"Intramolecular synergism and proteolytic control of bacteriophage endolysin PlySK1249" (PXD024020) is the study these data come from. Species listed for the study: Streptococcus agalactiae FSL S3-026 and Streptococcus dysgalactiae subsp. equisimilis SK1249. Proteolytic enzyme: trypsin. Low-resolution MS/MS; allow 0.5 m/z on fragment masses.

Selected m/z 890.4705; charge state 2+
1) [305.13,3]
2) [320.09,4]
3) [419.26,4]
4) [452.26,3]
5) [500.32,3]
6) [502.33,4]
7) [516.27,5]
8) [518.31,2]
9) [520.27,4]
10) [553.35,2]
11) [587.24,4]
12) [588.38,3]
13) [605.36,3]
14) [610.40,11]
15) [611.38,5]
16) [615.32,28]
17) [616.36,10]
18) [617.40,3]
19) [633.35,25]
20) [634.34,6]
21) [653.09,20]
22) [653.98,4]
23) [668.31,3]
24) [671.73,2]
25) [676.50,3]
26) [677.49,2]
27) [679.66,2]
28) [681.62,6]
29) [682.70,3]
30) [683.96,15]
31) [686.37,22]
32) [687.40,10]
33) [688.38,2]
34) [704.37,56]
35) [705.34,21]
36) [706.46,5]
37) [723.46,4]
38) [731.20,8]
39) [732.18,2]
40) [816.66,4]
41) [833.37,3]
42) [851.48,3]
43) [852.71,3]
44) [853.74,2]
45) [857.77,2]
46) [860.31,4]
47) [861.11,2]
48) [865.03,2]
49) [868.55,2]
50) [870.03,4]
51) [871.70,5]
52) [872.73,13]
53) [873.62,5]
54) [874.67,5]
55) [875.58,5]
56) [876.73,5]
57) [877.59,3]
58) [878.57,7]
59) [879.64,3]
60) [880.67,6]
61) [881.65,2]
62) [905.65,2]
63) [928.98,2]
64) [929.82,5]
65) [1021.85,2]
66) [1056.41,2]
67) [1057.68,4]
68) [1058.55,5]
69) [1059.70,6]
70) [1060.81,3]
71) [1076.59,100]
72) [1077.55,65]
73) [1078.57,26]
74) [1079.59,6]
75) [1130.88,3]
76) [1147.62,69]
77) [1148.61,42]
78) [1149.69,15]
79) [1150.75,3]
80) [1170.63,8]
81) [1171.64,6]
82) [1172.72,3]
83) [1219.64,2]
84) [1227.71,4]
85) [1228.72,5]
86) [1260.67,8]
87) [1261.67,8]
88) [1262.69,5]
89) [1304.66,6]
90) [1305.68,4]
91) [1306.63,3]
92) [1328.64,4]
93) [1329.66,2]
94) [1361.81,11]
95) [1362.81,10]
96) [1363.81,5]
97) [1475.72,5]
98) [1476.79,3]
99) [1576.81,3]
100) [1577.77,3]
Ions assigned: 305.13: y_3, 320.09: b_3, 419.26: b_4, 452.26: y_4, 502.33: b_5-H2O, 520.27: b_5, 553.35: y_5, 605.36: a_6, 610.40: y_6, 611.38: y_6+i, 615.32: b_6-H2O, 616.36: b_6-H2O+i, 633.35: b_6, 634.34: b_6+i, 686.37: b_7-H2O, 687.40: b_7-H2O+i, 704.37: b_7, 705.34: b_7+i, 723.46: y_7, 731.20: y_14²⁺, 851.48: y_8, 1057.68: b_10, 1058.55: y_10-H2O, 1076.59: y_10, 1077.55: y_10+i, 1147.62: y_11, 1148.61: y_11+i, 1170.63: b_11, 1171.64: b_11+i, 1227.71: b_12, 1260.67: y_12, 1328.64: b_13, 1329.66: b_13+i, 1361.81: y_13, 1362.81: y_13+i, 1475.72: b_14, 1476.79: b_14+i, 1576.81: b_15, 1577.77: b_15+i
Matches: {"DGFVTLAPQQLGTFTGK": "99%"}
Chemical formula: C81H126N20O25
Precursor mass error: +3.5 ppm
Backbone bonds with an ion: 12 of 16
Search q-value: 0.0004
Stretches of unproven order: D1-F3, P8-Q9, G16-K17